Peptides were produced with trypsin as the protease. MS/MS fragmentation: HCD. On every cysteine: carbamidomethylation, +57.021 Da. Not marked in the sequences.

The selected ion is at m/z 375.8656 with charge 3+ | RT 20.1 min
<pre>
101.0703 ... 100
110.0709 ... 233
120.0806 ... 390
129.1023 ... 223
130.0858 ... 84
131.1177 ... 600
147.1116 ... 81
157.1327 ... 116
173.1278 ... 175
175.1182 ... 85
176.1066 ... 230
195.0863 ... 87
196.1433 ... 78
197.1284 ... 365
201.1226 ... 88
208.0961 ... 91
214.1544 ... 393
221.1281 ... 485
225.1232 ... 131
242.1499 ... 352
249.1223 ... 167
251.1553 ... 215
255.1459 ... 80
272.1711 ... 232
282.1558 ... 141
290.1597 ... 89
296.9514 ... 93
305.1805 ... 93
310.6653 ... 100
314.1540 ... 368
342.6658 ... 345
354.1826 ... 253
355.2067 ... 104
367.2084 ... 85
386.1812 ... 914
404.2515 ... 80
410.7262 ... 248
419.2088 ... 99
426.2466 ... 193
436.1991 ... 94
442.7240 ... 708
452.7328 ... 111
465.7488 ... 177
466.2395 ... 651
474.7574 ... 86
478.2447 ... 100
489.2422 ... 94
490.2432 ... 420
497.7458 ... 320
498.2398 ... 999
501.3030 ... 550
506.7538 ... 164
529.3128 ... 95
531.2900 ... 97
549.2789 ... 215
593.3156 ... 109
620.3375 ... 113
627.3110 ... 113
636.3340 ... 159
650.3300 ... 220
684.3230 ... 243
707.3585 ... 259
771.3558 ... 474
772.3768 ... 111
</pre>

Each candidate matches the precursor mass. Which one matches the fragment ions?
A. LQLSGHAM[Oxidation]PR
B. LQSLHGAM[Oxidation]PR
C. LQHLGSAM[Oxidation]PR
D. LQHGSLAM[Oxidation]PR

A
Matched ions (b and y): 12 for A, 10 for B, 8 for C and 8 for D.

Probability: 99%
Assignments: 175.1182 is y1, 272.1711 is y2, 419.2088 is y3, 490.2432 is y4, 314.1540 is y5 2+, 684.3230 is y6, 342.6658 is y6 2+, 771.3558 is y7, 386.1812 is y7 2+, 442.7240 is y8 2+, 506.7538 is y9 2+, 242.1499 is b2, 255.1459 is y2-NH3, 355.2067 is y3-CH4SO, 426.2466 is y4-CH4SO, 282.1558 is y5-CH4SO 2+, 310.6653 is y6-CH4SO 2+, 707.3585 is y7-CH4SO, 354.1826 is y7-CH4SO 2+, 410.7262 is y8-CH4SO 2+, 497.7458 is y9-H2O 2+, 498.2398 is y9-NH3 2+, 225.1232 is b2-NH3, 214.1544 is a2, 173.1278 is internal LS-CO, 195.0863 is internal GH, 201.1226 is internal LS, 101.0703 is immonium Q, 110.0709 is immonium H